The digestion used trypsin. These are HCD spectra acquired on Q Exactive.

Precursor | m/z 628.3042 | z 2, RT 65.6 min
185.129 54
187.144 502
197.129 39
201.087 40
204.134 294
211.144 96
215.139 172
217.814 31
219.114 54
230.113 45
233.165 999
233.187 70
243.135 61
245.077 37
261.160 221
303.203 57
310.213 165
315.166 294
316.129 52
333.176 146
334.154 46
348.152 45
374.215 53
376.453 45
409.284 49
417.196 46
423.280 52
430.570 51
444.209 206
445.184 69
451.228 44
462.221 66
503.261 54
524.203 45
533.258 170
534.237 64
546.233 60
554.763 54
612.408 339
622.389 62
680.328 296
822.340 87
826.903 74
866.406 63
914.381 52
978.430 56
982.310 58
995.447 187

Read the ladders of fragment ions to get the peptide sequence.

Since the precursor at m/z 628.3042 has charge 2+, its neutral mass is 1254.594 Da.

y ladder, read from the C-terminal end, beginning with water plus a proton (19.018):
y2 204.134: +185.116 = tentatively G + K, order unknown
y3 333.176: +129.042 = E
y4 462.221: +129.045 = E
y5 533.258: +71.037 = A
y6 680.328: +147.070 = F
y7 866.406: +186.078 = W
y8 995.447: +129.041 = E
Final y -> MH+: 260.15 = tentatively F + L/I, order unknown

Sequence with mass gaps: (260.15 Da)EWFAEE(185.116 Da).

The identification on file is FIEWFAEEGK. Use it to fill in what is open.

Gap 260.15 -> FI (260.152)
Gap 185.116 -> GK (185.116)
The whole peptide comes to 1254.592 Da, against 1254.594 measured.

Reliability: 0.99
Ions assigned:
233.17 a2
680.33 y6
204.13 y2
315.17 y3-H2O
261.16 b2
444.21 y4-H2O
995.45 y8
215.14 int(IE-CO)
533.26 y5
333.18 y3
462.22 y4
534.24 int(EWFA)
866.41 y7
243.14 int(IE)
978.43 y8-NH3
554.76 y9++
219.11 int(FA)
316.13 int(EW)
334.15 int(WF)
201.09 int(AE)